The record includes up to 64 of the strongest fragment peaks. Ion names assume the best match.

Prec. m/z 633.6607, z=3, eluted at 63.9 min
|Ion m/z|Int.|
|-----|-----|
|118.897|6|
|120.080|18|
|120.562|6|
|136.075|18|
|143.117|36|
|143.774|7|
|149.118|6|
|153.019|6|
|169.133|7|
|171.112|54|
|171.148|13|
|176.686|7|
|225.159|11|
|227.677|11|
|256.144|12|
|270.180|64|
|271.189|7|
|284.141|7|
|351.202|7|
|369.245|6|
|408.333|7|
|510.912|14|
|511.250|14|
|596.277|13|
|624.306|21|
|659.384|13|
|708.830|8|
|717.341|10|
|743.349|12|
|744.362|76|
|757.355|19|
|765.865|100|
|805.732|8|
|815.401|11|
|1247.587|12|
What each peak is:
659.384  y5
1247.587  y10
624.306  y10++
717.341  y11++
765.865  y12++
815.401  y13++
171.112  b2
270.180  b3
369.245  b4
708.830  y11-NH3++
757.355  y12-NH3++
143.117  a2
120.080  immonium F
Potential peptides:
#1 AVVVPWGSC(+57.02)HFLEK(+43.01)AR, less likely
Measured neutral mass: 1897.960 Da

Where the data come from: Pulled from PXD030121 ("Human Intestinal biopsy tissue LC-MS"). Taxonomy: Homo sapiens. The sample: material: colon biopsy tissue; clinical group: severe ulcerative colitis; treatment: none (no infliximab history). Enzyme used for proteolysis: trypsin. For these measurements the instrument was Orbitrap Exploris 480 and fragmentation was done by HCD.